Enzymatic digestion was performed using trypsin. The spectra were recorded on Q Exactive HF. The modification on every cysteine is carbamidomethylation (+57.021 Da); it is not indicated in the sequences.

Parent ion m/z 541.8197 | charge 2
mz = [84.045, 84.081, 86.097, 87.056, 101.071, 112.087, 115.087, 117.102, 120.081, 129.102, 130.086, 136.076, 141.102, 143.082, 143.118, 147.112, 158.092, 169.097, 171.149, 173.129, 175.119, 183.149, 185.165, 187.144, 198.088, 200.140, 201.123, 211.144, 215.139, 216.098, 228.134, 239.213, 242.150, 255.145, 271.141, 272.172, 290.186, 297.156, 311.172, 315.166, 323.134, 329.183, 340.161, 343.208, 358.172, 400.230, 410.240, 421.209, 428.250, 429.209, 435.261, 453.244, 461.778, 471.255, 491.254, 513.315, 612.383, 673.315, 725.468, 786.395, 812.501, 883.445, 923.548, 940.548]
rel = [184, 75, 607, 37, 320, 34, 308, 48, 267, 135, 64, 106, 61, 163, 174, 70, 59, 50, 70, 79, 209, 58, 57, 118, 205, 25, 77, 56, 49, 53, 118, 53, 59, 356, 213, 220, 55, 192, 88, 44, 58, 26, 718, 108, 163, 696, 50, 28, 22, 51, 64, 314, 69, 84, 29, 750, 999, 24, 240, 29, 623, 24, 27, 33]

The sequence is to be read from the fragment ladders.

For precursor m/z 541.8197 and charge 2+: neutral mass 1081.625 Da.

Start at 19.018 (water plus a proton) and follow the y series from the C-terminus:
y1 175.119: +156.101 = R
y2 272.172: +97.053 = P
y3 343.208: +71.036 = A
y4 400.230: +57.022 = G
y5 513.315: +113.085 = L/I
y6 612.383: +99.068 = V
y7 725.468: +113.085 = L/I
y8 812.501: +87.033 = S
Whole peptide (MH+) minus the last y ion: 270.13 = a gap that may be N + R (this step gives no order)

From a start of one proton (1.007), the b ions read from the N-terminal end:
b 143.082: +142.075 = a mass that would fit A + A
b 271.141: +128.059 = Q
b 358.172: +87.031 = S
b 471.255: +113.083 = L/I

Reading, N- to C-terminus: <142.075>QSLVLGAPR (unresolved stretches are given as masses). L = Leu or Ile.

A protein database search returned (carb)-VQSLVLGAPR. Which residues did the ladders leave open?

The gap of 142.075 is (carb)-V, calculated 142.074.
Calculated mass 1081.624 Da; observed 1081.625 Da.

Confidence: probable
Explained peaks:
| m/z | ion |
|---|---|
| 84.045 | imm. Q-NH3 |
| 86.097 | imm. L/I |
| 101.071 | imm. Q |
| 112.087 | imm. R-NH3 |
| 115.087 | a1 |
| 141.102 | int(AP-CO) |
| 143.082 | b1 |
| 158.092 | y1-NH3 |
| 169.097 | int(AP) |
| 173.129 | int(SL-CO) |
| 175.119 | y1 |
| 198.088 | int(QS-H2O) |
| 201.123 | int(SL) |
| 216.098 | int(QS) |
| 242.150 | int(LGA) |
| 255.145 | y2-NH3 |
| 271.141 | b2 |
| 272.172 | y2 |
| 311.172 | int(QSL-H2O) |
| 329.183 | int(QSL) |
| 340.161 | b3-H2O |
| 343.208 | y3 |
| 358.172 | b3 |
| 400.230 | y4 |
| 428.250 | int(QSLV) |
| 453.244 | b4-H2O |
| 461.778 | y9-H2O 2+ |
| 471.255 | b4 |
| 513.315 | y5 |
| 612.383 | y6 |
| 725.468 | y7 |
| 812.501 | y8 |